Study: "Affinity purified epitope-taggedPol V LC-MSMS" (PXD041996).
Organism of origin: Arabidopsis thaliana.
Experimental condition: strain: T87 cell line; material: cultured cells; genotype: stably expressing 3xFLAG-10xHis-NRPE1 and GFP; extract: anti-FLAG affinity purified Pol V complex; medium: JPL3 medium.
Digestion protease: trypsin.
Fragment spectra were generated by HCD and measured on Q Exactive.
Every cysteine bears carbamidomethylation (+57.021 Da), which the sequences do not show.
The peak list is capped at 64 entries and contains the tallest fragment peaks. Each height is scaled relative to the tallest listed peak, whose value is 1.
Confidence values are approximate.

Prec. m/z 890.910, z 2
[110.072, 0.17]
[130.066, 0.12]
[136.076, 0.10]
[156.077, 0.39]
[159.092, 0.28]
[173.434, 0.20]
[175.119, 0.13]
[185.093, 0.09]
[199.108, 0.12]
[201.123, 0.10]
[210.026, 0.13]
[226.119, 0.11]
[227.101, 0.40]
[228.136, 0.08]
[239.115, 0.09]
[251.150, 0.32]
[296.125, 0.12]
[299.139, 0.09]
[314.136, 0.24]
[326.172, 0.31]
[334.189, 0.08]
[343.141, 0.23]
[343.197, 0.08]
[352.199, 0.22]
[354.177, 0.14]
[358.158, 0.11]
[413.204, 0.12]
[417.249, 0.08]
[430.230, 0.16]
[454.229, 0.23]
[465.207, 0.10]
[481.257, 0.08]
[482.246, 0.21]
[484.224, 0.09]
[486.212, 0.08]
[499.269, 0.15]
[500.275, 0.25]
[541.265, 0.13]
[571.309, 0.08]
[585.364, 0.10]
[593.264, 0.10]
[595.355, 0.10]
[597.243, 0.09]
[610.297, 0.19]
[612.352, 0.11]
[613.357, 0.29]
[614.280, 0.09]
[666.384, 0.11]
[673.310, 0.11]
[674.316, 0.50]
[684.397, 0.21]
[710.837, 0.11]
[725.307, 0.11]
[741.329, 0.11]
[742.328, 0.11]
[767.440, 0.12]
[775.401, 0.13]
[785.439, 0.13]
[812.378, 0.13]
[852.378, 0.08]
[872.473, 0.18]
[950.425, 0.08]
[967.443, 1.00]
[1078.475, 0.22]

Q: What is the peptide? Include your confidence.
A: WSSPEVQPQQQQMAH
Confidence in the match: firm
Runners-up: n/a

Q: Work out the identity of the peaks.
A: y(1) = 156.077 | y(3) = 358.158 | y(4) = 486.212 | y(5) = 614.280 | y(6) = 742.328 | y(8) = 967.443 | y(8)++ = 484.224 | y(12)++ = 710.837 | y(5)-NH3 = 597.243 | y(6)-NH3 = 725.307 | y(8)-NH3 = 950.425 | y(9)-NH3 = 1078.475 | b(3)-H2O = 343.141 | internal-SPE-H2O = 296.125 | internal-SPE = 314.136 | internal-PEV = 326.172 | internal-QPQ = 354.177 | internal-SPEV = 413.204 | internal-PEVQ = 454.229 | internal-PQQQQ = 610.297 | H immonium = 110.072 | W immonium = 159.092